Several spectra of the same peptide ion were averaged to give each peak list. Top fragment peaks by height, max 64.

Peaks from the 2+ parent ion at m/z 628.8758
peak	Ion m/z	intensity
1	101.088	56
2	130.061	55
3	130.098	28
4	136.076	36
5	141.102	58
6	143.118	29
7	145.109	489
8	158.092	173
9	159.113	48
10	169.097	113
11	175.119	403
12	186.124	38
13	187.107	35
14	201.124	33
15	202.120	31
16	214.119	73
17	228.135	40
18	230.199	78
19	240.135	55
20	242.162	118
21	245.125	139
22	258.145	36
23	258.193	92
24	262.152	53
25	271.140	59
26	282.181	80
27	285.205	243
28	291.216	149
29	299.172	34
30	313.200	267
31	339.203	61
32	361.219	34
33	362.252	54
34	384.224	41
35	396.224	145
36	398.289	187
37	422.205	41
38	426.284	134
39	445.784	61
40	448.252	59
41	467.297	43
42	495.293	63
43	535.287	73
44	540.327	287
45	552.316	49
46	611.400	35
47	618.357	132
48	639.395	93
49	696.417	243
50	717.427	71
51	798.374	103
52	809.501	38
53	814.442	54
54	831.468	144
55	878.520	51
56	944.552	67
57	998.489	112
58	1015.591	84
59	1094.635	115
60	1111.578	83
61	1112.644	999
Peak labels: 175.119 is y1 +R | 262.152 is y2 +S | 361.219 is y3 +V | 448.252 is y4 +S | 618.357 is y6 +GL | 717.427 is y7 +V | 831.468 is y8 +N | 944.552 is y9 +I | 1015.591 is y10 +A | 242.162 is b1 +[iTRAQ4plex]-P | 313.200 is b2 +A | 426.284 is b3 +I | 540.327 is b4 +N | 639.395 is b5 +V | 696.417 is b6 +G | 809.501 is b7 +L | 158.092 is y1-NH3 | 245.125 is y2-NH3 | 814.442 is y8-NH3 | 878.520 is b8-H2O | 285.205 is a2 | 398.289 is a3 | 611.400 is a5 | 159.113 is int SV-CO | 169.097 is int SV-H2O | 186.124 is int NV-CO | 187.107 is int SV | 201.124 is int LS | 214.119 is int NV | 228.135 is int IN | 240.135 is int GLS-H2O | 258.145 is int GLS | 271.140 is int NVG | 299.172 is int AIN | 384.224 is int INVG | 145.109 is whole tag
Peptide: [iTRAQ4plex]-PAINVGLSVSR
P(correct): 50%
Other contenders: [iTRAQ4plex]-PAINVGISVSR 50%

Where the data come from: Species sampled: Arabidopsis thaliana. Which fragmentation method? HCD.